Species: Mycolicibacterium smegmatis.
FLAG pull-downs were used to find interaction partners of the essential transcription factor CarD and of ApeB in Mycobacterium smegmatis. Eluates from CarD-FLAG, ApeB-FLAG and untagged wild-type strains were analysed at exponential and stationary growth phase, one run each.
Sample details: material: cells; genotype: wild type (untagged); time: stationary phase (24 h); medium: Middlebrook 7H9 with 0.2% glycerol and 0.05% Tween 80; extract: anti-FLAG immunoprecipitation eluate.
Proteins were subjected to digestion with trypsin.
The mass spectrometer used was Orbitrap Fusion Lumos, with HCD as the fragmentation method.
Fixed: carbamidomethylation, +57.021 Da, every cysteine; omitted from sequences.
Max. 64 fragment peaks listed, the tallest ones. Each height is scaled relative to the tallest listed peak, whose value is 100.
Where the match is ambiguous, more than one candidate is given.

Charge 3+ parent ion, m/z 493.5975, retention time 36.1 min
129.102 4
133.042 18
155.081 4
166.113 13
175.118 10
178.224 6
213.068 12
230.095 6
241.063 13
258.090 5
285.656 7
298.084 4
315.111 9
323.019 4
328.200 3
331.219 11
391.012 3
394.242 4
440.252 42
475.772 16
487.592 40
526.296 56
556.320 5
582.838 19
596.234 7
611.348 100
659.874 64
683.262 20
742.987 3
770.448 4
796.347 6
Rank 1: CPGLTYTLLERR (prob. 0.99)
Calculated monoisotopic mass: 1477.7711 Da | Mass error: -0.3 ppm | Explained intensity: 82% | Protein match: Flavin-binding monooxygenase (MSMEI_1992, I7FI54) | Protein positions: 34-45 | Organism: Mycolicibacterium smegmatis | Neutral mass: 1477.771 Da
Interpreted peaks:
m/z 175.118: y1
m/z 331.219: y2
m/z 166.113: y2++
m/z 394.242: y6++
m/z 475.772: y7++
m/z 526.296: y8++
m/z 582.838: y9++
m/z 611.348: y10++
m/z 659.874: y11++
m/z 440.252: y11+++
m/z 258.090: b2
m/z 315.111: b3
m/z 556.320: y4-NH3
m/z 770.448: y6-NH3
m/z 133.042: a1
m/z 230.095: a2
m/z 487.592: precursor-H2O+++
m/z 155.081: internal-PG